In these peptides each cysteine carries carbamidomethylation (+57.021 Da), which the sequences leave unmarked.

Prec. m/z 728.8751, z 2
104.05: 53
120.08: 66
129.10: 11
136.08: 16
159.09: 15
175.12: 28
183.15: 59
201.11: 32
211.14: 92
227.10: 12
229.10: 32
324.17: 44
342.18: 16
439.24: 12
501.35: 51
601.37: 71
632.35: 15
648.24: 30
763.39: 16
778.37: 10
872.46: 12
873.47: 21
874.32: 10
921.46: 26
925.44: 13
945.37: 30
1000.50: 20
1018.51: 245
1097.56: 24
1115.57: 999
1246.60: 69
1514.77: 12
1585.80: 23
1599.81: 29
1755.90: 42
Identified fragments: [(104.05, "imm. M"), (159.09, "imm. W"), (175.12, "y1"), (183.15, "a2"), (201.11, "PM-CO internal"), (211.14, "b2"), (229.10, "PM internal"), (324.17, "b3-H2O"), (342.18, "b3"), (439.24, "b4"), (632.35, "y5"), (763.39, "y6"), (921.46, "y8"), (1000.50, "y9-H2O"), (1018.51, "y9"), (1097.56, "y10-H2O"), (1115.57, "y10"), (1246.60, "y11")]
Best candidate: LPMPPGTMGTLWR (secure, 99%)
Modifications: none; Bond coverage: 7 of 12; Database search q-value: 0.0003; Source protein: Acyl-CoA synthetase short-chain family member 3, mitochondrial (NEMVEDRAFT_v1g158601, A7RH51); Residues whose order the peaks leave open: L1-P2, G6-T7, G9-W12

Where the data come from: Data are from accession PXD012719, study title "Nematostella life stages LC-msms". The sample originates from Nematostella vectensis. Proteins were cut into peptides with trypsin. Mass spectrometer: Q Exactive. Where isotope peaks gave a fragment's charge, it was converted to its singly charged m/z.